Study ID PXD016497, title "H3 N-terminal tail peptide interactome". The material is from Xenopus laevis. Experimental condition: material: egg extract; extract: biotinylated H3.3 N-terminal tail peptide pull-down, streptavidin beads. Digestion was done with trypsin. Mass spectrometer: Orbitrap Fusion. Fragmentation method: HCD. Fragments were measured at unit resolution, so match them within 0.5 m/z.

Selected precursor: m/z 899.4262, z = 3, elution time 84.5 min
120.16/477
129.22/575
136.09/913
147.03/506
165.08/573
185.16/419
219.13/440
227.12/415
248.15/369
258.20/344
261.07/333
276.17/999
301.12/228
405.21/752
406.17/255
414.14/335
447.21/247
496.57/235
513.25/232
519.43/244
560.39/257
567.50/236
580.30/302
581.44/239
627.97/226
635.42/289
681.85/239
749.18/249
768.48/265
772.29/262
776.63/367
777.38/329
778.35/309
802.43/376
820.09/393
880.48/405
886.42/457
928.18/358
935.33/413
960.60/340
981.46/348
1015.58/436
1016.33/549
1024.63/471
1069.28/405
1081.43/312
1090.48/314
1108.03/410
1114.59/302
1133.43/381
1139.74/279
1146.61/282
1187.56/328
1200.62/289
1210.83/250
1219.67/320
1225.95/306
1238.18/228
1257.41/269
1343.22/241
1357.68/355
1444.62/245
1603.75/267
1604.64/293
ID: FQEMIETTLDMDQVENHEFLVK
Probability: 0.99
Modifications: none
Formula: C118H182N28O40S2
Share of listed intensity explained: 35%
Backbone bonds with an ion: 13 of 21
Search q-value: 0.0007
Measured neutral mass: 2695.257 Da
Stretches of unproven order: F1-Q2, E6-L9, D10-M11, D12-Q13, E18-L20
Ion assignments:
  120.16 F immonium
  147.03 y1+
  248.15 a2+
  276.17 b2+
  405.21 b3+
  406.17 b3+ iso1
  635.42 y5+
  772.29 y6+
  802.43 y13++
  886.42 y7+
  1015.58 y8+
  1024.63 y17++
  1081.43 y18++
  1114.59 y9+
  1146.61 y19++
  1210.83 y20++
  1225.95 b20++
  1357.68 y11+
  1603.75 y13+
  1604.64 y13+ iso1